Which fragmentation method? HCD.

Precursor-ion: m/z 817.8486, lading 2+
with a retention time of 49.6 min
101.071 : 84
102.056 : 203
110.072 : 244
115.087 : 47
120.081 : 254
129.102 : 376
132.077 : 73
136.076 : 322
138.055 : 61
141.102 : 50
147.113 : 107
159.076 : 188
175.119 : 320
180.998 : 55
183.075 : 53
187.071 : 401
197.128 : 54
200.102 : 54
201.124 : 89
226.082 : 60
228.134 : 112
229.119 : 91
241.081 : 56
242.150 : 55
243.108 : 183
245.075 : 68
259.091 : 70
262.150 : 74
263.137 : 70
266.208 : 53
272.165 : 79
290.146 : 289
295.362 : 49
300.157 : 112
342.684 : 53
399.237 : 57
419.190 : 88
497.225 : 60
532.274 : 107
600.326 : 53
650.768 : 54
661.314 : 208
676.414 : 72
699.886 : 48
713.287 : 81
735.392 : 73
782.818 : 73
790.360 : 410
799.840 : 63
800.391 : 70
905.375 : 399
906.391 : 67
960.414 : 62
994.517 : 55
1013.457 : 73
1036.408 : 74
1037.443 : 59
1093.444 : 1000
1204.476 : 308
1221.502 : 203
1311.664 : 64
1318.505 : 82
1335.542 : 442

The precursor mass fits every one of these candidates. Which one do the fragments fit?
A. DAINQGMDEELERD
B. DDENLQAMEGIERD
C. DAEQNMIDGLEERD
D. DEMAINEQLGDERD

DAINQGMDEELERD, option A. Compare the matched b and y ions: 12 for A, 3 for B, 4 for C and 3 for D.

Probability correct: 99%
Marked peaks:
immonium Q 101.071
immonium E 102.056
a2 159.076
b2 187.071
int. IN 228.134
int. EE-H2O 241.081
int. NQ 243.108
int. DE 245.075
int. EE 259.091
a3 272.165
y2 290.146
b3 300.157
int. LER 399.237
y3 419.190
y4 532.274
y5 661.314
b7-NH3 713.287
y6 790.360
y7 905.375
y8 1036.408
y9 1093.444
y10-NH3 1204.476
y10 1221.502
y11-NH3 1318.505
y11 1335.542